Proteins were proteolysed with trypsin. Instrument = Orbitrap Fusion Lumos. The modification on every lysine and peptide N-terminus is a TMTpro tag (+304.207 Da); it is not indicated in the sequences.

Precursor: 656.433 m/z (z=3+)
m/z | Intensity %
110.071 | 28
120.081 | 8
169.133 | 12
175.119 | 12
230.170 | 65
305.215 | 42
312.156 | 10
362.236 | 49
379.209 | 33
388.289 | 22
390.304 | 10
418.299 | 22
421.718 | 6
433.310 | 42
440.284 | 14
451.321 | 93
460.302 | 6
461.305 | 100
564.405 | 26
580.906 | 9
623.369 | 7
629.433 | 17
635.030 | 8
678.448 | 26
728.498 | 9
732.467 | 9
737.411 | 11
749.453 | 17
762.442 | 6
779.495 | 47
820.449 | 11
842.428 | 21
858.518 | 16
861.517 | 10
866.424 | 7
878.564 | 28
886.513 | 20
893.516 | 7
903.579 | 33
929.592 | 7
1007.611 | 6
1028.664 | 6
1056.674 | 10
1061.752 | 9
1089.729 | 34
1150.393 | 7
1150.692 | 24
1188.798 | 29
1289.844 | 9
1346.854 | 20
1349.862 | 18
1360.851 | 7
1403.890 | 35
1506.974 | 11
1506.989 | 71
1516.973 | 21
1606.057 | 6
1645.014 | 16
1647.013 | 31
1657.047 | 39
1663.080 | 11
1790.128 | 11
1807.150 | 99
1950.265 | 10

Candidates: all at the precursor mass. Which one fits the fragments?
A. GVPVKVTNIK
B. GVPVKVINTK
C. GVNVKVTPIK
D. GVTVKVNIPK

A. Tally of matched b and y ions: 14 for A, 10 for B, 8 for C and 6 for D.

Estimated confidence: 0.99
Annotated peaks:
  305.215 cleaved tag
  362.236 b1
  433.310 a2
  451.321 y1
  461.305 b2
  564.405 y2
  629.433 int(PVK)
  678.448 y3
  728.498 int(VPVK)
  779.495 y4
  878.564 y5
  1089.729 b5
  1188.798 b6
  1289.844 b7
  1403.890 b8
  1506.989 y8
  1516.973 b9
  1606.057 y9